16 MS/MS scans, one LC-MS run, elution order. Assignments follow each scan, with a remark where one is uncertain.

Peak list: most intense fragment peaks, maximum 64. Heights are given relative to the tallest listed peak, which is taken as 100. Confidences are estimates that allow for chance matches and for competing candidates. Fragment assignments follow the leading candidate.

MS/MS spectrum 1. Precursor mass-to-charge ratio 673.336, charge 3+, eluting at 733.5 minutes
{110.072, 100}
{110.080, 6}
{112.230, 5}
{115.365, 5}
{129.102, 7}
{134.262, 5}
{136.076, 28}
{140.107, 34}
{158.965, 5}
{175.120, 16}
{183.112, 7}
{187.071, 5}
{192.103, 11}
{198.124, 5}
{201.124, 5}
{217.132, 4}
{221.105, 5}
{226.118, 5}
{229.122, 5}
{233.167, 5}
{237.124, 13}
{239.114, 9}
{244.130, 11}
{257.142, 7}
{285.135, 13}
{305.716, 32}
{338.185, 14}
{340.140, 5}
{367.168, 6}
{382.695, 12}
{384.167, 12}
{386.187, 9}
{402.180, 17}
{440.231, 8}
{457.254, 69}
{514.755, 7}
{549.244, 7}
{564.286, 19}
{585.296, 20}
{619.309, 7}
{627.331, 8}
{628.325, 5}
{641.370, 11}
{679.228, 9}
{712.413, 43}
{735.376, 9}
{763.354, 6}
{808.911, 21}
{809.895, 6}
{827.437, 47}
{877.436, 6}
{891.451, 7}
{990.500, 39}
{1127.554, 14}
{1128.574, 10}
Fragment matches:
- y1, 175.120
- y4, 457.254
- y5, 641.370
- y6, 712.413
- y7, 827.437
- y8, 990.500
- y9, 1127.554
- y9^2, 564.286
- y10^2, 628.325
- y12^2, 735.376
- y13^2, 808.911
- y14^2, 877.436
- y14^3, 585.296
- b3, 402.180
- b4, 549.244
- b7, 891.451
- b8^2, 514.755
- y4-17, 440.231
- y10-18^2, 619.309
- b3-18, 384.167
- a2, 237.124
- int(DA), 187.071
- int(PQ-28), 198.124
- int(TH-18), 221.105
- int(PQ), 226.118
- int(TH), 239.114
- int(HF-28), 257.142
- int(HF), 285.135
- immonium H, 110.072
- immonium Y, 136.076
Top hit: YTHFLTQHYDAK[+56.0262]PQGR (90%)
Modifications: propionylation on K12

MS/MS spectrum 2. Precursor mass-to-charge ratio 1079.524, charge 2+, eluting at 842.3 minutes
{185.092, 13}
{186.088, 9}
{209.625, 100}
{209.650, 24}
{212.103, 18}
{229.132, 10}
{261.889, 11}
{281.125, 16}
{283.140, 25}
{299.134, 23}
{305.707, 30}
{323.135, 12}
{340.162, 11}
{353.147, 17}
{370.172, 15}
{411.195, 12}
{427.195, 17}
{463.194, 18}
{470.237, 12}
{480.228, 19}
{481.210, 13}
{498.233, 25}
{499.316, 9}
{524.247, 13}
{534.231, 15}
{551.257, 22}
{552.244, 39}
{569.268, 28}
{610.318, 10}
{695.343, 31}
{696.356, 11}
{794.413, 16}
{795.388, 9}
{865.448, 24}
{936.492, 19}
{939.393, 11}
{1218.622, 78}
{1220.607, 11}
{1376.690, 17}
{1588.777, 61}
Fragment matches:
- y6, 695.343
- y7, 794.413
- y8, 865.448
- y9, 936.492
- y12, 1218.622
- y14, 1376.690
- y16, 1588.777
- b2, 185.092
- b3, 299.134
- b4, 370.172
- b5, 427.195
- b6, 498.233
- b7, 569.268
- b3-18, 281.125
- b4-17, 353.147
- b6-18, 480.228
- b6-17, 481.210
- b7-18, 551.257
- b7-17, 552.244
- a6, 470.237
- int(NA), 186.088
- int(PN), 212.103
- int(PNA), 283.140
- int(PNAG), 340.162
Top hit: SPNAGAAPDSAPGQAAVASAYQR picked at isotope +1 (99%)
Modifications: none

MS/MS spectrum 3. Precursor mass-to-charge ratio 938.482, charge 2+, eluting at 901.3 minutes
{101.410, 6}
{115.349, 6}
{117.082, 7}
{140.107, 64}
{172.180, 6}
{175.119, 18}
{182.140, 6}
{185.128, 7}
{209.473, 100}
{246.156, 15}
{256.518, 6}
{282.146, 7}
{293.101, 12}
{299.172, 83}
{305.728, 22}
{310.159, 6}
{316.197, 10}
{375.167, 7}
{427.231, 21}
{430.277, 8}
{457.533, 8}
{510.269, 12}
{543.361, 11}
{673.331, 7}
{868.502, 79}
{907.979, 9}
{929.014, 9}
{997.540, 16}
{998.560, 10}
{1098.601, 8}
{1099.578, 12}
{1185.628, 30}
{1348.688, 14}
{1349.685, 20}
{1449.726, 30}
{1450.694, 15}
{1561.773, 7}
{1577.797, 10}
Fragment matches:
- y1, 175.119
- y2, 246.156
- y3, 430.277
- y4, 543.361
- y7, 868.502
- y8, 997.540
- y9, 1098.601
- y10, 1185.628
- y11, 1348.688
- y12, 1449.726
- y13, 1577.797
- b2, 299.172
- b3, 427.231
- b2-17, 282.146
- b4-18, 510.269
- b5-18, 673.331
- y11 M+1, 1349.685
Top hit: NK[+56.0262]QTYSTEPNNLK[+56.0262]AR (90%)
Modifications: propionylation on K2 and propionylation on K13

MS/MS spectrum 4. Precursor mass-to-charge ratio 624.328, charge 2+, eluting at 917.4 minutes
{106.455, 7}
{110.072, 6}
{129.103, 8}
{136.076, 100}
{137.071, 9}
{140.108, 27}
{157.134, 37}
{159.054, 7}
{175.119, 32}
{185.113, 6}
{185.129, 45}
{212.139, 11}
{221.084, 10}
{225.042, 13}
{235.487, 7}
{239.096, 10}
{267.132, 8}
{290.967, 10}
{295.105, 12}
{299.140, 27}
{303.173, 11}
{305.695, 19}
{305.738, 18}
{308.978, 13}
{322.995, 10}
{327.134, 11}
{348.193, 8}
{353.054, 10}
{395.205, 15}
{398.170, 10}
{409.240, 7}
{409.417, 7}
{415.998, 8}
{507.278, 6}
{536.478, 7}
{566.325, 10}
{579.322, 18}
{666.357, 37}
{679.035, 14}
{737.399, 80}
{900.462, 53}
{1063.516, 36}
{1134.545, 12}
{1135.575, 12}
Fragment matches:
- y1, 175.119
- y3, 395.205
- y4, 579.322
- y5, 666.357
- y6, 737.399
- y7, 900.462
- y8, 1063.516
- y9, 1134.545
- b2, 185.129
- b3, 348.193
- a2, 157.134
- int(YY-28), 299.140
- int(YY), 327.134
- int(AYY), 398.170
- immonium Y, 136.076
Top hit: IAYYASK[+56.0262]GYR (90%)
Modifications: propionylation on K7

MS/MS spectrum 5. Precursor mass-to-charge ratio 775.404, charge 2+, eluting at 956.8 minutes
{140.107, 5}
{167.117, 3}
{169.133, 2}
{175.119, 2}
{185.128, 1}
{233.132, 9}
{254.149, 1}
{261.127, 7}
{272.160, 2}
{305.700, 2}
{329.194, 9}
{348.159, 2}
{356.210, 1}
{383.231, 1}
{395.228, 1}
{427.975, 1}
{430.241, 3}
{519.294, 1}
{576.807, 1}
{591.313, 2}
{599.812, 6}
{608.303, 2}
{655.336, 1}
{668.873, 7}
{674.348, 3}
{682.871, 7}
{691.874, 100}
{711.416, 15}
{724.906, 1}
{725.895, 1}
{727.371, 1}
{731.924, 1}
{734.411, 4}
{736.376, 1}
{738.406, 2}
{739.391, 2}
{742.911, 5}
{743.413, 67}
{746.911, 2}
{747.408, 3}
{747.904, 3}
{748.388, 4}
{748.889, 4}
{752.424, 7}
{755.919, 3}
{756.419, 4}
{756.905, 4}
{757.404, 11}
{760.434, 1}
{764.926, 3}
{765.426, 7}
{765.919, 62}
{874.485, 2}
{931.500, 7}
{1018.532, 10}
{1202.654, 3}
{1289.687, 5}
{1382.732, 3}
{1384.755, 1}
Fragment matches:
- y1, 175.119
- y3, 329.194
- y4, 430.241
- y6, 711.416
- y6^2, 356.210
- y7, 874.485
- y8, 931.500
- y9, 1018.532
- y10, 1202.654
- y11, 1289.687
- b2, 261.127
- b3, 348.159
- y12-18, 1384.755
- a2, 233.132
Top hit: M[+15.9949]LSK[+56.0262]SGYPK[+56.0262]TPGR (90%)
Modifications: oxidation on M1, propionylation on K4 and propionylation on K9

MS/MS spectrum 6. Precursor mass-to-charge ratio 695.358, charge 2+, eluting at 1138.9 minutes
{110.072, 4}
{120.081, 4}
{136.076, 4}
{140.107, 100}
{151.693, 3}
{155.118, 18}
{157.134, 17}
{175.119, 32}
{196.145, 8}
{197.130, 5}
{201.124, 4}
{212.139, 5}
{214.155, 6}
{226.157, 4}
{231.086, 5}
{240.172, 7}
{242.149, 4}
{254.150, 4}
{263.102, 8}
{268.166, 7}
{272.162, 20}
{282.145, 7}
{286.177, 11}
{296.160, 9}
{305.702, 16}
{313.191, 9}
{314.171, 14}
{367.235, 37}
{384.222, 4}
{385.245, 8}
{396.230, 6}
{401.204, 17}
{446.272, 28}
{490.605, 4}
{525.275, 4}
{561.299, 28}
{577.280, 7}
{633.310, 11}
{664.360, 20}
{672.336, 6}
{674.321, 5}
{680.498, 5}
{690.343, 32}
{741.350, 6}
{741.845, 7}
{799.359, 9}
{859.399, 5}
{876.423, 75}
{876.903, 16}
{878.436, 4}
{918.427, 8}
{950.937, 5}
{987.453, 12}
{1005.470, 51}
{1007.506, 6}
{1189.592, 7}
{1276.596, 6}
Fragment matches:
- y1, 175.119
- y3, 446.272
- y4, 561.299
- y5, 690.343
- y6, 876.423
- y7, 1005.470
- y8, 1189.592
- b2, 201.124
- b3, 385.245
- y5-18, 672.336
- y6-17, 859.399
- y7-18, 987.453
- b3-18, 367.235
- int(SK[+56.0262]-18), 254.150
- int(SK[+56.0262]), 272.162
- int(K[+56.0262]E-28), 286.177
- int(K[+56.0262]E-18), 296.160
- int(K[+56.0262]E), 314.171
- int(SK[+56.0262]E), 401.204
Top hit: LSK[+56.0262]EWEDSK[+56.0262]R (90%)
Modifications: propionylation on K3 and propionylation on K9

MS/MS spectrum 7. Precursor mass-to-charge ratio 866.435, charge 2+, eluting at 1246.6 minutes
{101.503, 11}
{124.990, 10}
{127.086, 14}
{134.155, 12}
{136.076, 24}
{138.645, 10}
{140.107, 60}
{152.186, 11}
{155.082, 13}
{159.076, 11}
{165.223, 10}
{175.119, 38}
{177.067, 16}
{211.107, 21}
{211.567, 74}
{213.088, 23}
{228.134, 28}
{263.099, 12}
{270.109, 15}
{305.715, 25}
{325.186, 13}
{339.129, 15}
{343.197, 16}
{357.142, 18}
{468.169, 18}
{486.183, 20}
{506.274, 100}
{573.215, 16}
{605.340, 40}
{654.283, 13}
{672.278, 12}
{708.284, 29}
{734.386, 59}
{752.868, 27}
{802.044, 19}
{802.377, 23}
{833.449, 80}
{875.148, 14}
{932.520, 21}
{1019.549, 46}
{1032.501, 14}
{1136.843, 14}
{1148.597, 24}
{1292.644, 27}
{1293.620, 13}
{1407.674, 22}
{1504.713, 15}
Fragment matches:
- y1, 175.119
- y4, 506.274
- y5, 605.340
- y6, 734.386
- y7, 833.449
- y8, 932.520
- y9, 1019.549
- y10, 1148.597
- y12, 1292.644
- y13, 1407.674
- y14, 1504.713
- y14^2, 752.868
- b2, 228.134
- b3, 325.186
- b2-17, 211.107
- int(PD), 213.088
- int(PDG), 270.109
- int(PDGS), 357.142
- int(PDGSQ[+0.9840]), 486.183
- int(PDGSQ[+0.9840]S), 573.215
- immonium Y, 136.076
Top hit: INPDGSQ[+0.9840]SVVEVPYAR (99%)
Modifications: deamidation on Q7

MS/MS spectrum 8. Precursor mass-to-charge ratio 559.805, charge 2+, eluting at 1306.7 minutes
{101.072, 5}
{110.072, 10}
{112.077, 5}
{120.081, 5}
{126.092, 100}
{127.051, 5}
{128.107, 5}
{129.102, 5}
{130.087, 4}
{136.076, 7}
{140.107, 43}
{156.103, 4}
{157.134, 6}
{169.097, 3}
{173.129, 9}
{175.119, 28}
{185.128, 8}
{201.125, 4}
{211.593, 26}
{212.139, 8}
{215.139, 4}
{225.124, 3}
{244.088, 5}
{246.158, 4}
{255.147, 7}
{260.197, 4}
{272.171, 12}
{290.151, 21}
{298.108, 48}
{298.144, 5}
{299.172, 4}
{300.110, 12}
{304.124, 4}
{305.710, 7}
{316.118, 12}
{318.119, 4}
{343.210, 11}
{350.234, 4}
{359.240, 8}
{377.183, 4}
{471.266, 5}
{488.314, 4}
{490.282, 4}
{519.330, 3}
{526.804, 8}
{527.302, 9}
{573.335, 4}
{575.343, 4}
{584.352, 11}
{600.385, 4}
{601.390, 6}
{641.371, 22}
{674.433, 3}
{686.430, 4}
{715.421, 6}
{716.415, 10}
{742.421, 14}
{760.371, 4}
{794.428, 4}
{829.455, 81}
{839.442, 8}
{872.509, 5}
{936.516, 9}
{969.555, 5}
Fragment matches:
- y1, 175.119
- y2, 290.151
- y3, 377.183
- b5, 641.371
- b6, 742.421
- b7, 829.455
- a1, 157.134
Top hit: K[+56.0262]PM[+15.9949]IVTSDR (20%) / [+56.0262]-KPM[+15.9949]IVTSDR (15%) / anything else (65%)
Same sequence; the site is what is uncertain.

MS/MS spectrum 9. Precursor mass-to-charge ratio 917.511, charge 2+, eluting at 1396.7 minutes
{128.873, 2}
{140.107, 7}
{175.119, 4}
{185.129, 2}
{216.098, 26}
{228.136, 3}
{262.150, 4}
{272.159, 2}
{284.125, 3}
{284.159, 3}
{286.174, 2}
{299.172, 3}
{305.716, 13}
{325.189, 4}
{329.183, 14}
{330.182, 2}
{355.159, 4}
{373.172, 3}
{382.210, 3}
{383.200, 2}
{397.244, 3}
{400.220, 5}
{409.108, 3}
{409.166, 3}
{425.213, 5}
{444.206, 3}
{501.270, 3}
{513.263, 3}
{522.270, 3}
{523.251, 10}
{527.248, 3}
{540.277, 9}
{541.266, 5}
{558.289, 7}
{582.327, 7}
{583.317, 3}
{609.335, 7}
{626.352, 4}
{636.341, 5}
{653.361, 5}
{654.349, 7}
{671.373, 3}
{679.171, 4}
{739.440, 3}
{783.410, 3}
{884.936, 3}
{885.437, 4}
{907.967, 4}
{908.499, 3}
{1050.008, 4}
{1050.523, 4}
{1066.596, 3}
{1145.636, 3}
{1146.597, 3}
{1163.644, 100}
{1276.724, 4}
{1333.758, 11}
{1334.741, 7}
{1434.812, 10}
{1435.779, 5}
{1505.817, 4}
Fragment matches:
- y1, 175.119
- y2, 262.150
- y3, 425.213
- y4, 609.335
- y8, 1066.596
- y9, 1163.644
- y9^2, 582.327
- y10, 1276.724
- y11, 1333.758
- y12, 1434.812
- y13, 1505.817
- b2, 216.098
- b3, 329.183
- b4, 400.220
- b5, 501.270
- b6, 558.289
- b7, 671.373
- y9-18, 1145.636
- y9-17, 1146.597
- b4-18, 382.210
- b6-18, 540.277
- b6-17, 541.266
- b7-18, 653.361
- b7-17, 654.349
- precursor-18^2, 908.499
- int(LA), 185.129
- int(NL), 228.136
- int(SK[+56.0262]), 272.159
- int(LAT), 286.174
- int(NLA), 299.172
- int(PSSK[+56.0262]VK[+56.0262]), 739.440
Top hit: TNLATGIPSSK[+56.0262]VK[+56.0262]YSR (85%) / anything else (15%)
Modifications: propionylation on K11 and propionylation on K13

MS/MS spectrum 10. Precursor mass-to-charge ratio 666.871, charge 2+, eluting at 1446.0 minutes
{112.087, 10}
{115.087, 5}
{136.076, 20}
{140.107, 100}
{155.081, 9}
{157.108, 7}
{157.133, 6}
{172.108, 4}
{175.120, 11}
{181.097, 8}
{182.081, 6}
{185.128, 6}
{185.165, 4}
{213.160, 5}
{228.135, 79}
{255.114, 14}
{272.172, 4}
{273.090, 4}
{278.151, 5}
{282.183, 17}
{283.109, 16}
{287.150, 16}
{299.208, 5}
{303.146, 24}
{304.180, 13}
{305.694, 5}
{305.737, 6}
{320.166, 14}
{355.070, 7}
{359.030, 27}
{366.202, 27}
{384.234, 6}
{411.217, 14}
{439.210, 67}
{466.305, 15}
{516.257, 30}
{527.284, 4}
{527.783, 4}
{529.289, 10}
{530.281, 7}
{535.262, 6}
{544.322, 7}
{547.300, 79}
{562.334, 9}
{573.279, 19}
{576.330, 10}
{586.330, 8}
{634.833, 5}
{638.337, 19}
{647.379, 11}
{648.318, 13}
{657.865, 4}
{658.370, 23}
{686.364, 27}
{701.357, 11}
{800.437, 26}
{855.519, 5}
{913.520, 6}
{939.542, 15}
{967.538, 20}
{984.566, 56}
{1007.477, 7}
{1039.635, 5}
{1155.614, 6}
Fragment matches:
- y1, 182.081
- y2, 366.202
- y4, 647.379
- b2, 304.180
- b4, 516.257
- b5, 573.279
- b6, 686.364
- b8, 967.538
- b9^2, 576.330
- b2-17, 287.150
- a6, 658.370
- a8, 939.542
- precursor-18^2, 657.865
- immonium R-17, 112.087
- immonium Y, 136.076
Top hit: FRPDGLPK[+56.0262]K[+56.0262]Y (90%)
Modifications: propionylation on K8 and propionylation on K9

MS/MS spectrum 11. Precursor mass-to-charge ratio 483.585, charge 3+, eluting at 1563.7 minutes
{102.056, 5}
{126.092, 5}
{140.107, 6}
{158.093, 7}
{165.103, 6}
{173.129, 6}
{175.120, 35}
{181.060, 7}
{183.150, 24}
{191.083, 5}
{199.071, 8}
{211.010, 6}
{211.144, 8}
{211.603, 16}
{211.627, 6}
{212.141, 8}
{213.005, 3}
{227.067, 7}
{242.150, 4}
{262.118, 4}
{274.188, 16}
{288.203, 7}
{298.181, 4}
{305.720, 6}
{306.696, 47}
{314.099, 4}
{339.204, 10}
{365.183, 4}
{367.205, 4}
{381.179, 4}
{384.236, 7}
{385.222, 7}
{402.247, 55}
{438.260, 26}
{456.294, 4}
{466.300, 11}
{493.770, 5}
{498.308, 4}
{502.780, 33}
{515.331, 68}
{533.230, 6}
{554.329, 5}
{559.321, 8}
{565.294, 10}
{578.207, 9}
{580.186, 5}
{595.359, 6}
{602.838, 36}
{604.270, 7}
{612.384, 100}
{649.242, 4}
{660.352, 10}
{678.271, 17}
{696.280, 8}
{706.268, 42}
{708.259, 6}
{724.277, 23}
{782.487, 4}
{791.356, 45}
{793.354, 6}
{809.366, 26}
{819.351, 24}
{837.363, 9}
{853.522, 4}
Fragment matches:
- y1, 175.120
- y2, 274.188
- y3, 402.247
- y4, 515.331
- y5, 612.384
- y5^2, 306.696
- y7, 782.487
- y8, 853.522
- y9^2, 502.780
- y10^2, 559.321
- y11^2, 602.838
- y12^2, 660.352
- b7, 724.277
- b8, 837.363
- y1-17, 158.093
- y3-18, 384.236
- y3-17, 385.222
- y4-17, 498.308
- y5-17, 595.359
- y5-17^2, 298.181
- y9-18^2, 493.770
- b2-18, 227.067
- b3-18, 314.099
- b5-18, 578.207
- b6-18, 649.242
- b7-18, 706.268
- b8-18, 819.351
- a1, 102.056
- a7, 696.280
- a8, 809.366
- int(LP-28), 183.150
- int(LP), 211.144
- int(LQ), 242.150
- int(PLQ), 339.204
Top hit: EDSLEAGLPLQVR plus a sodium ion in place of a proton (+21.982 Da), site not determined (90%)

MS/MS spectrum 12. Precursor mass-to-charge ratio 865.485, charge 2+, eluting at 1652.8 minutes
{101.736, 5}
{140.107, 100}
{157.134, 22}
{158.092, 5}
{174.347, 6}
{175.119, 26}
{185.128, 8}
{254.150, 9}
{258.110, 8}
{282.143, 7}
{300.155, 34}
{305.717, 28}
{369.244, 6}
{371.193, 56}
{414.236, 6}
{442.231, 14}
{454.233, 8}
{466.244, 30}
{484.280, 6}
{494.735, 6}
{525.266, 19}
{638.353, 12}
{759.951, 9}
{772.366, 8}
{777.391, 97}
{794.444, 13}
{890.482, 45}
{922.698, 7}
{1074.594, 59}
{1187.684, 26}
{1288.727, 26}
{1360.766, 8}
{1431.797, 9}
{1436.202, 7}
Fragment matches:
- y1, 175.119
- y3, 466.244
- y6, 777.391
- y7, 890.482
- y8, 1074.594
- y9, 1187.684
- y10, 1288.727
- b2, 300.155
- b3, 371.193
- b4, 442.231
- y1-17, 158.092
- b2-18, 282.143
- b5-18, 525.266
- b6-18, 638.353
- a1, 157.134
- a4, 414.236
- int(DAA), 258.110
Top hit: K[+56.0262]DAATIK[+56.0262]LPVDQYR (75%) / [+56.0262]-KDAATIK[+56.0262]LPVDQYR (15%)
Same sequence; the site is what is uncertain.

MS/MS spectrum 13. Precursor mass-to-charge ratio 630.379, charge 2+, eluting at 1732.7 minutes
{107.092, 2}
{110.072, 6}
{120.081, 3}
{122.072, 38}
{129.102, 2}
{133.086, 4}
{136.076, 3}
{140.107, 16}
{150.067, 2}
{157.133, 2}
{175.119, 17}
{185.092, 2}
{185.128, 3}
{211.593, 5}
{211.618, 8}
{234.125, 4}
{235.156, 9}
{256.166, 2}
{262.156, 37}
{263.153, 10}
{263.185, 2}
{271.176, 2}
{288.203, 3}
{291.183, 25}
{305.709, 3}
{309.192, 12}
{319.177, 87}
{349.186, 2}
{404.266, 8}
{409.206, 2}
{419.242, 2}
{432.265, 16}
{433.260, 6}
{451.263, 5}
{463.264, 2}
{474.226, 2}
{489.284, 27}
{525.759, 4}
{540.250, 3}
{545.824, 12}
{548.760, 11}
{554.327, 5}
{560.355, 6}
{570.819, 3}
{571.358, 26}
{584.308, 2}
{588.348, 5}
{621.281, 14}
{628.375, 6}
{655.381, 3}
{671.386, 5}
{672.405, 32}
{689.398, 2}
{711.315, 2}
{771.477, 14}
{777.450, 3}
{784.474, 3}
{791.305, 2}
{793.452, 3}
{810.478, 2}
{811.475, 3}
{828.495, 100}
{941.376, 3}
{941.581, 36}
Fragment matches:
- y1, 175.119
- y2, 262.156
- y3, 319.177
- y4, 432.265
- b5, 628.375
- b7, 828.495
- b8, 941.581
- b7-18, 810.478
- b7-17, 811.475
- int(K[+56.0262]A), 256.166
Top hit: KLK[+56.0262]AMSLLGSR (25%) / anything else (75%)

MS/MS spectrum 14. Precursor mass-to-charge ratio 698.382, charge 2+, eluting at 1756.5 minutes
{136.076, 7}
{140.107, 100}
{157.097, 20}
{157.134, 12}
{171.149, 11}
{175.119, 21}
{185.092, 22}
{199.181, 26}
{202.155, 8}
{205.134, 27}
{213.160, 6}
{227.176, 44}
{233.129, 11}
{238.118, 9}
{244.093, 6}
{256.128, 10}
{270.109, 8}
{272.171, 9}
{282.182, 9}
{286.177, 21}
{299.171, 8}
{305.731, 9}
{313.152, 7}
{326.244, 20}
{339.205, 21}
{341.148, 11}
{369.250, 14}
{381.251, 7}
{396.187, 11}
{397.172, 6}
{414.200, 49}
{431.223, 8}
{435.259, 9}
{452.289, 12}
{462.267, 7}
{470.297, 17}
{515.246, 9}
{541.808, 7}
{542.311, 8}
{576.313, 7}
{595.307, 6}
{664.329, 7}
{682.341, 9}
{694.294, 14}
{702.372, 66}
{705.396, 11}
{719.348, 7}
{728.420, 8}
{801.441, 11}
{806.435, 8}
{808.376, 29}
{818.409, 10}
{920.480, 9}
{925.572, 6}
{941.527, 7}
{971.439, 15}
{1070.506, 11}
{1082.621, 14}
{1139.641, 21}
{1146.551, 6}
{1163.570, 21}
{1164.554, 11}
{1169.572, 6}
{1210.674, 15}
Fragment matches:
- y1, 175.119
- y2, 272.171
- y5, 702.372
- y6, 801.441
- y8, 1082.621
- y8^2, 541.808
- y9, 1139.641
- y10, 1210.674
- b2, 185.092
- b3, 256.128
- b4, 313.152
- b3-18, 238.118
- b6-18, 576.313
- a2, 157.097
- int(GPK[+56.0262]), 339.205
- int(PK[+56.0262]V), 381.251
- y8^2 M+1, 542.311
Top hit: SPAGPK[+56.0262]VPWFPR picked at isotope +1 (90%)
Modifications: propionylation on K6

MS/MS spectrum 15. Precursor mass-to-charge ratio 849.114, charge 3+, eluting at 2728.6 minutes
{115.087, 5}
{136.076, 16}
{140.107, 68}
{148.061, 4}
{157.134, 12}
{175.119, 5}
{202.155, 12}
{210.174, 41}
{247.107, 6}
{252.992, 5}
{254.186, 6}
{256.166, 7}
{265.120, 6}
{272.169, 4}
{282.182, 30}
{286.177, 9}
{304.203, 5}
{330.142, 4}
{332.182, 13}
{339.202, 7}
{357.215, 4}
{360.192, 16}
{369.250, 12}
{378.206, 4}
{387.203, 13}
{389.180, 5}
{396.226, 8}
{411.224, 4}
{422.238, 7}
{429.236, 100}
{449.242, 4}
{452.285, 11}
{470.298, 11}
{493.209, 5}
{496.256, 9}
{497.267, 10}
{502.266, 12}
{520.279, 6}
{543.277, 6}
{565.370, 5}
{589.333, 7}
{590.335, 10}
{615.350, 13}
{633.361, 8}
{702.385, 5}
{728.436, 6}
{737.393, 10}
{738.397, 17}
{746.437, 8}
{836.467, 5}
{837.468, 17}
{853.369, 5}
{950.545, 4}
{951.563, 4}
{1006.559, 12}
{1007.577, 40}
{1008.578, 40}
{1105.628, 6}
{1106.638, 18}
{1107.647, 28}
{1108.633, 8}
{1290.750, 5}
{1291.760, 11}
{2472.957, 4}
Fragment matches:
- y1, 148.061
- y2, 332.182
- y3, 429.236
- y4, 543.277
- b2, 265.120
- b3, 378.206
- b4, 449.242
- b5, 520.279
- b6, 633.361
- b7, 746.437
- y3-18, 411.224
- b2-18, 247.107
- b3-18, 360.192
- b5-18, 502.266
- b6-18, 615.350
- b7-18, 728.436
- int(IAA), 256.166
- int(TIA), 286.177
- int(TIAA), 357.215
- int(IAAL), 369.250
- int(NPK[+56.0262]), 396.226
- immonium Y, 136.076
Top hit: YTIAALLSPYSYSTTAVVTNPK[+56.0262]E (40%) / anything else (60%)

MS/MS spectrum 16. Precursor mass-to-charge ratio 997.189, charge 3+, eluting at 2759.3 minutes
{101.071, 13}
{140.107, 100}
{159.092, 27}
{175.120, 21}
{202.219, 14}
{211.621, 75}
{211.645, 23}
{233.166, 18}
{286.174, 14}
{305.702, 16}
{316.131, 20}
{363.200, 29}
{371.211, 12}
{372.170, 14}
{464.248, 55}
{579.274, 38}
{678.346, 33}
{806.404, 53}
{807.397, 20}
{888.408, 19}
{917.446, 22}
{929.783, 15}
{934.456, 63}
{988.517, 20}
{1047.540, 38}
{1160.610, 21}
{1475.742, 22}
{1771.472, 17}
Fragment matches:
- y1, 175.120
- y3, 363.200
- y4, 464.248
- y5, 579.274
- y6, 678.346
- y7, 806.404
- y8, 934.456
- y9, 1047.540
- y10, 1160.610
- y12, 1475.742
- b7, 888.408
- y8-17, 917.446
- a2, 233.166
- int(WE), 316.131
- int(K[+56.0262]W), 371.211
- immonium Q, 101.071
- immonium W, 159.092
Top hit: FLEQQNQVLQTK[+56.0262]WELLQQVDTSTR picked at isotope +1 (35%) / anything else (65%)

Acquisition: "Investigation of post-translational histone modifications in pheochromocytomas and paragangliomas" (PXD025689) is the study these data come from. The sample under study is from Homo sapiens. The peptides come from proteins digested with trypsin. The mass spectrometer was Q Exactive HF.